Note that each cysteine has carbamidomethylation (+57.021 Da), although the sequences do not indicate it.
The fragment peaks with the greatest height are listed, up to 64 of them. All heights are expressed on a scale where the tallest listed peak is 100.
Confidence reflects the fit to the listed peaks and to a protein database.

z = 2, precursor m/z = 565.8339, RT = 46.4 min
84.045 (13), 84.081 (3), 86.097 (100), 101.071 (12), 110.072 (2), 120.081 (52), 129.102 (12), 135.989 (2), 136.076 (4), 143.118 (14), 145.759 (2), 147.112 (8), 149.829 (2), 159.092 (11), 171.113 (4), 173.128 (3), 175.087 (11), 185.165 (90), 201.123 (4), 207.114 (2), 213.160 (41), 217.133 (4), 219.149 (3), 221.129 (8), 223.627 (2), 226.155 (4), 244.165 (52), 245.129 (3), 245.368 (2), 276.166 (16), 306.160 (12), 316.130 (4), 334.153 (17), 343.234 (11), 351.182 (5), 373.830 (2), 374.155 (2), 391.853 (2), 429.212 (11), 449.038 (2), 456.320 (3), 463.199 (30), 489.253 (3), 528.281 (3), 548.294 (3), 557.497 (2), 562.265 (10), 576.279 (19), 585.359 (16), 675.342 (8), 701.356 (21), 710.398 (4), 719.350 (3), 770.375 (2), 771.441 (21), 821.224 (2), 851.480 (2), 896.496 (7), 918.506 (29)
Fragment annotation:
imm. E-H2O	84.045
imm. K-NH3	84.081
imm. L/I	86.097
imm. F	120.081
y1-H2O	129.102
y1	147.112
imm. W	159.092
a2	185.165
b2	213.160
y2-H2O	226.155
y2	244.165
internal FW-CO	306.160
internal WE	316.130
internal FW	334.153
y3	343.234
internal WEI	429.212
y4	456.320
internal FWE	463.199
internal WEIV	528.281
internal VFWE	562.265
internal FWEI	576.279
y5	585.359
b5	675.342
y6	771.441
y7	918.506
Candidates:
1) LVFWEIVPK | near certain
Chemical formula: C58H87N11O12
Monoisotopic mass: 1129.6536 Da
Share of listed intensity explained: 78%
Measured neutral mass: 1129.653 Da

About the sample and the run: Species: Homo sapiens. Conditions of this sample: run type: fraction series; strain: Hep3B; material: cells; health: hepatocellular carcinoma; method: Q Exactive, data-dependent LC-MS/MS; fraction: fraction 20. Fragmentation | HCD.